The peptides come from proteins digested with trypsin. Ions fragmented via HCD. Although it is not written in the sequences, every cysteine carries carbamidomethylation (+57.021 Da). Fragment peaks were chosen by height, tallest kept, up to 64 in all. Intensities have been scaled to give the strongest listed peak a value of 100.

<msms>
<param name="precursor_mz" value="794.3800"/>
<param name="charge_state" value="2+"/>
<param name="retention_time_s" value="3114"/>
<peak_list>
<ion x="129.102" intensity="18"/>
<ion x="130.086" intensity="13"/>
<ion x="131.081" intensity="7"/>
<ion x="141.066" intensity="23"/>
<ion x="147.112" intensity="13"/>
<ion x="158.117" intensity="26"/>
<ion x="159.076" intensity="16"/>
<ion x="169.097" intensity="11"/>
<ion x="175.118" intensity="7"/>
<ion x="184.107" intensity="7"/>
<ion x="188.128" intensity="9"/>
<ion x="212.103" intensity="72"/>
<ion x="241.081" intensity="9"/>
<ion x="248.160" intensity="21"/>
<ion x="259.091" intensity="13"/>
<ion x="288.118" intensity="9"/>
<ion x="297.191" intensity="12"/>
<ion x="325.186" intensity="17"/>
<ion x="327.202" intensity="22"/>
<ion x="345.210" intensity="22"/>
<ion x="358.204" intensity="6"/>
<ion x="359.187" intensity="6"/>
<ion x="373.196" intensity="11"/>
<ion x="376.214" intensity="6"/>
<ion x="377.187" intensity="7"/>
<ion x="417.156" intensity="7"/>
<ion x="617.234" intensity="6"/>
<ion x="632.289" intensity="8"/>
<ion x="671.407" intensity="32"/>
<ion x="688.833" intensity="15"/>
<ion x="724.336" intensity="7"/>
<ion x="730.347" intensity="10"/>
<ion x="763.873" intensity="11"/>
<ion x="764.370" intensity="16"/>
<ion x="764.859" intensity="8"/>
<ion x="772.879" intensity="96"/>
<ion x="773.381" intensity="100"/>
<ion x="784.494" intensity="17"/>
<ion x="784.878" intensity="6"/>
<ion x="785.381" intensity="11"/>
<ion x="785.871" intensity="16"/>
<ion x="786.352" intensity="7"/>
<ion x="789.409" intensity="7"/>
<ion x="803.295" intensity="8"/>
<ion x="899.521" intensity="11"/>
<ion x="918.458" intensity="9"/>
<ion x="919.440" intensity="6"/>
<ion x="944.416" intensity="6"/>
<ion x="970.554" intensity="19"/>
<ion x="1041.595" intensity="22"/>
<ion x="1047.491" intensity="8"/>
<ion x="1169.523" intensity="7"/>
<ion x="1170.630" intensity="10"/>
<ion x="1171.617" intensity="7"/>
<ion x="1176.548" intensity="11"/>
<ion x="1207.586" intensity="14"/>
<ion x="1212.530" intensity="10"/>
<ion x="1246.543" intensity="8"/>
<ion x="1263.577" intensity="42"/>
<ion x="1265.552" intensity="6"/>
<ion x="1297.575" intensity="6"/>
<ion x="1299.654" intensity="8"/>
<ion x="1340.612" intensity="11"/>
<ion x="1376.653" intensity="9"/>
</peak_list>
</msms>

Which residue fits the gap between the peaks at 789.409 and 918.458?
For a gap of 129.049, the match is glutamate (E), with residue mass 129.043.

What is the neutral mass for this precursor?
1586.745 Da = 2 × (m/z − 1.00728).

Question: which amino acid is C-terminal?
It is lysine (K).

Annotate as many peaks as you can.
{"y1+": 147.112, "y2+": 248.160, "y3+": 376.214, "y6+": 789.409, "y7+": 918.458, "y8+": 1047.491, "y9+": 1176.548, "y10+": 1263.577, "y10++": 632.289, "y11+": 1376.653, "y11++": 688.833, "b1+": 141.066, "b2+": 212.103, "b3+": 325.186, "b10+": 1212.530, "b11+": 1340.612, "y1-H2O+": 129.102, "y1-NH3+": 130.086, "y3-H2O+": 358.204, "y3-NH3+": 359.187, "y10-NH3+": 1246.543, "a2+": 184.107, "a3+": 297.191, "precursor-H2O++": 785.381, "precursor-NH3++": 785.871}

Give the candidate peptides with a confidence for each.
  [Carbamyl]-PALSEEERQEQTK, very high

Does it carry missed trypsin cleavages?
1, namely after R8.

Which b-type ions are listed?
b1, b2, b3, b10 and b11.

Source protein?
UBX domain-containing protein 1 (UBXN1, Q04323), residues 84 to 96.